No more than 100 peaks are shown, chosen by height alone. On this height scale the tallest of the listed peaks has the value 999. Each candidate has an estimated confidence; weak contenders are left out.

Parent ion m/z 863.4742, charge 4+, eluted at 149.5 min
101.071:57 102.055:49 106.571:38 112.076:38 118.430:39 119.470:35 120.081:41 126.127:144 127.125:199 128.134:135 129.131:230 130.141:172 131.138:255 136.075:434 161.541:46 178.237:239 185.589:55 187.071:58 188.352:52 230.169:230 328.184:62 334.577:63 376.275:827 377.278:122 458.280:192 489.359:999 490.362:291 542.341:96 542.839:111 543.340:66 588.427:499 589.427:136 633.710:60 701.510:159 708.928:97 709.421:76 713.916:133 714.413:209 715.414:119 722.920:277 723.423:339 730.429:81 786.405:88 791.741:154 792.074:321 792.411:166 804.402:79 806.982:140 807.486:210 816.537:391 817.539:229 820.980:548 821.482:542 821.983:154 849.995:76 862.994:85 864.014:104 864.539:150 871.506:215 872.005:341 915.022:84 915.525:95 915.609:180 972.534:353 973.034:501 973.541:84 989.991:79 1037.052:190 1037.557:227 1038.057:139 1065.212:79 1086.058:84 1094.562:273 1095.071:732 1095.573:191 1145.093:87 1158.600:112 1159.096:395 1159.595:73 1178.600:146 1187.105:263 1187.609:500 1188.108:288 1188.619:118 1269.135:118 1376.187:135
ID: (+229.16)-IDGSLVIRPYTPVTSDEDQGYVDLVIK(+229.16) (prob. 0.99)
PTMs: a TMT 6/10/11-plex tag on the N-terminus and a TMT 6/10/11-plex tag on K27 | Formula: C150[13C]8H254N34[15N]2O49 | Calculated mass: 3449.8699 Da | Precursor mass error: -0.7 ppm | Matched intensity: 73% | Bonds covered: 17 of 26 | Species: Felis catus
Fragment assignments: y(1) at 376.275; y(2) at 489.359; y(3) at 588.427; y(4) at 701.510; y(5) at 816.537; y(6) at 915.609; b(2) at 458.280; b(8)^2+ at 542.341; b(11)^2+ at 722.920; b(13)^2+ at 820.980; b(14)^2+ at 871.506; b(15)^2+ at 915.022; b(16)^2+ at 972.534; b(17)^2+ at 1037.052; b(18)^2+ at 1094.562; b(19)^2+ at 1158.600; b(20)^2+ at 1187.105; b(11)-H2O^2+ at 713.916; b(11)-NH3^2+ at 714.413; b(18)-NH3^2+ at 1086.058; b(20)-NH3^2+ at 1178.600; internal VDL at 328.184; imm. Q at 101.071; imm. E at 102.055; imm. Y at 136.075; cleaved tag at 230.169; tag reporter at 126.127; tag reporter at 127.125; tag reporter at 128.134; tag reporter at 129.131; tag reporter at 130.141; tag reporter at 131.138; y(1) 13C at 377.278; y(2) 13C at 490.362; b(8)^2+ 13C at 542.839; b(8)^2+ 13C2 at 543.340; y(3) 13C at 589.427; b(11)^2+ 13C at 723.423; y(5) 13C at 817.539; b(13)^2+ 13C at 821.482; b(13)^2+ 13C2 at 821.983; b(14)^2+ 13C at 872.005; b(15)^2+ 13C at 915.525; b(16)^2+ 13C at 973.034; b(16)^2+ 13C2 at 973.541; b(17)^2+ 13C at 1037.557; b(17)^2+ 13C2 at 1038.057; b(20)^2+ 13C at 1187.609; b(20)^2+ 13C2 at 1188.108; b(20)^2+ 13C3 at 1188.619

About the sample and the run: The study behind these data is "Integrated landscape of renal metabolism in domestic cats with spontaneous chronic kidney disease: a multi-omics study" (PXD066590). Sample from Felis catus. Conditions of this sample: material: kidney cortex. The protease here was trypsin. The data come from Orbitrap Fusion Lumos.